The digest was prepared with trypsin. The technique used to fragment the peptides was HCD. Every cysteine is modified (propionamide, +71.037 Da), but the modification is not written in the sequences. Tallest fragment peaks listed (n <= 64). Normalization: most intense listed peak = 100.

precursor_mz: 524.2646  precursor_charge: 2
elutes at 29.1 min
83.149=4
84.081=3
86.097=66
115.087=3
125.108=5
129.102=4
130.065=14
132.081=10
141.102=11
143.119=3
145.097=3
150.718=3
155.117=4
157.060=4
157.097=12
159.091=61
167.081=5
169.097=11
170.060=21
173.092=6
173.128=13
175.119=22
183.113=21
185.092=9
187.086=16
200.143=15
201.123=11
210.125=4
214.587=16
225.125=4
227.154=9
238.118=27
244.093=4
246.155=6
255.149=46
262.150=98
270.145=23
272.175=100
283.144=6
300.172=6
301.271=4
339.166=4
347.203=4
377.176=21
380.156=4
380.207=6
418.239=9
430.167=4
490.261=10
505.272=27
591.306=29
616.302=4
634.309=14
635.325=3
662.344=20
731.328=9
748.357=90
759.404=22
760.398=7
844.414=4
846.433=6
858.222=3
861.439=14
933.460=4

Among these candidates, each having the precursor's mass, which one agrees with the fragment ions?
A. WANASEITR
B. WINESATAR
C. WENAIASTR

Candidate B: WINESATAR. Matched fragment ions of the b and y series: 2 for A, 9 for B and 3 for C.

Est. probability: 0.99
Annotation: 175.119 (y1), 246.155 (y2), 347.203 (y3), 418.239 (y4), 505.272 (y5), 634.309 (y6), 748.357 (y7), 861.439 (y8), 300.172 (b2), 616.302 (y6-H2O), 731.328 (y7-NH3), 844.414 (y8-NH3), 272.175 (a2), 145.097 (int(AT-CO)), 173.092 (int(AT)), 244.093 (int(NE)), 86.097 (Imm-L/I), 159.091 (Imm-W)